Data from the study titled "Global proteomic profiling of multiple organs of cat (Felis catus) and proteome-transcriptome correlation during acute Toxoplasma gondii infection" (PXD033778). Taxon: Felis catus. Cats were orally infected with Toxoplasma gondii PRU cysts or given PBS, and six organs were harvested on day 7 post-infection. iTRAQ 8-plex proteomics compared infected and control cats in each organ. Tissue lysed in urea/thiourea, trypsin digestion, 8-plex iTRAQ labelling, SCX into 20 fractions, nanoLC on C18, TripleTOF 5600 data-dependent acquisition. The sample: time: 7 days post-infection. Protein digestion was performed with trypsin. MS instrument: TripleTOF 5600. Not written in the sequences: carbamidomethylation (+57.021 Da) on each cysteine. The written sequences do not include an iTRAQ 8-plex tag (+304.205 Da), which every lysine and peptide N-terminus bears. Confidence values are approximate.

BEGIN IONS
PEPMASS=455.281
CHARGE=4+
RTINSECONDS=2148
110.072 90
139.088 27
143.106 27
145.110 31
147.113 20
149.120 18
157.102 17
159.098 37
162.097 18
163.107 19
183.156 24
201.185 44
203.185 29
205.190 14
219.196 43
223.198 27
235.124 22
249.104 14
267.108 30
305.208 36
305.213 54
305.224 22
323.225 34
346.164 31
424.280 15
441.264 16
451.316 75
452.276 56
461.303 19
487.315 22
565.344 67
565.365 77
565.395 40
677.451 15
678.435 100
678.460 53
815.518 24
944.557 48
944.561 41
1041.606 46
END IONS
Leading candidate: FLLHEPIVNK (99%)
Modifications: only the fixed ones; Chemical formula: C72[13C]14H140N20[15N]2O20; Theoretical neutral mass: 1817.1025 Da; Share of listed intensity explained: 37%; Measured neutral mass: 1817.095 Da; Residues the ladder does not order: I7-N9
Assignments: [(451.316, "y(1)"), (452.276, "b(1)"), (565.365, "b(2)"), (678.460, "b(3)"), (815.518, "b(4)"), (944.557, "b(5)"), (1041.606, "b(6)"), (424.280, "a(1)"), (110.072, "imm. H"), (305.213, "intact tag")]